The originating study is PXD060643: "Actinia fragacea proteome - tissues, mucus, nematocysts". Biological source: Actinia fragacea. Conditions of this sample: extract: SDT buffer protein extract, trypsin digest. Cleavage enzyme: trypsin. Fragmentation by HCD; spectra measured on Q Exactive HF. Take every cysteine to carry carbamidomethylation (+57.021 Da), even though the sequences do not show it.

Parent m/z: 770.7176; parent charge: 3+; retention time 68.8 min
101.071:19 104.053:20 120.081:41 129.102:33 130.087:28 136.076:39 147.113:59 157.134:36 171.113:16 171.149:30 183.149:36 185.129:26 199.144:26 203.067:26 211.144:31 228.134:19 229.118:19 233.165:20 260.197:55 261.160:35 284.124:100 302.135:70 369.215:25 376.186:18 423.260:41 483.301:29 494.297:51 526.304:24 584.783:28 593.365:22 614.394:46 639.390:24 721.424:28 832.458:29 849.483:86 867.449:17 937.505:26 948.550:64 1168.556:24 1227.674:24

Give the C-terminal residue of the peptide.
That is lysine (K).

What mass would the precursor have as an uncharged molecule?
The value is 2309.131 Da, the product of (m/z − 1.00728) and 3.

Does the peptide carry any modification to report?
No reportable modification.

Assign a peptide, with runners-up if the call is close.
{"DSVMGSPTSEGSNLVQQVAYLK": "99%"}

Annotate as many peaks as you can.
y1 (147.11), y2 (260.20), y3 (423.26), y4 (494.30), y5 (593.37), y6 (721.42), y7 (849.48), y8 (948.55), y16^2 (867.45), b2 (203.07), b3 (302.14), y1-18 (129.10), y1-17 (130.09), y7-17 (832.46), b3-18 (284.12), VA internal (171.11), NL internal (228.13), imm(Q) (101.07), imm(M) (104.05), imm(Y) (136.08)

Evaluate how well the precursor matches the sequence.
m/z calculated: 770.7143. Resulting error: +4.3 ppm.

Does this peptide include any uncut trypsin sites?
No site was missed.

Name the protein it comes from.
Rootletin-like isoform X1 (LOC116290534, A0A6P8HCS5, Actinia tenebrosa), residues 150 to 171.

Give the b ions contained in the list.
b2 and b3.